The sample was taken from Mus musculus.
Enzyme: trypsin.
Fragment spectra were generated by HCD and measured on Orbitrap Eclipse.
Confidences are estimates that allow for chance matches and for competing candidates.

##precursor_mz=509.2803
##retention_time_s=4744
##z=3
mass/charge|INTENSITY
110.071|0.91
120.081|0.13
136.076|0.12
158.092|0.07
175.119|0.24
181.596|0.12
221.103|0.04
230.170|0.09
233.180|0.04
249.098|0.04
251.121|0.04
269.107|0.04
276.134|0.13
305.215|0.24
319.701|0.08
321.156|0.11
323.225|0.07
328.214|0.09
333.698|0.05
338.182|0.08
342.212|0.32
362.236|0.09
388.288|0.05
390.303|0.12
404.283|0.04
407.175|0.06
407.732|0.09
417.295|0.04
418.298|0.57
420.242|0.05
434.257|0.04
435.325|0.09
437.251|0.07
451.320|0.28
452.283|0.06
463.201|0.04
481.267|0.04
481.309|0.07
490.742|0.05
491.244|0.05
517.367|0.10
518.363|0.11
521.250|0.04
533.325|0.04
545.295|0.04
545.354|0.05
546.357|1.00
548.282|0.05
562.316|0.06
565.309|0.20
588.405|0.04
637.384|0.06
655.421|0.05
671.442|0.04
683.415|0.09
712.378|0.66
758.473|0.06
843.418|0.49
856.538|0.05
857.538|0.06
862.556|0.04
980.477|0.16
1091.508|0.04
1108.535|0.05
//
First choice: [+304.2071]-LQHMFQVYR [99%]
Precursor mass error: -0.3 ppm
Explained intensity: 75%
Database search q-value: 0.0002
Precursor neutral mass: 1524.819 Da
Stretches of unproven order: none
Ion assignments:
- imm. H, 110.071
- imm. F, 120.081
- imm. Y, 136.076
- y1-NH3, 158.092
- y1, 175.119
- internal HM, 269.107
- internal FQ, 276.134
- whole tag, 305.215
- y2-NH3, 321.156
- b3-NH3²⁺, 333.698
- y2, 338.182
- b3²⁺, 342.212
- a1, 390.303
- internal MFQ, 407.175
- b4²⁺, 407.732
- b1, 418.298
- y3, 437.251
- b5²⁺, 481.267
- y7²⁺, 490.742
- y7²⁺+i, 491.244
- a2, 518.363
- b6²⁺, 545.295
- b2, 546.357
- y4-NH3, 548.282
- y4, 565.309
- a3, 655.421
- b3, 683.415
- y5, 712.378
- y6, 843.418
- y7, 980.477
- y8-NH3, 1091.508
- y8, 1108.535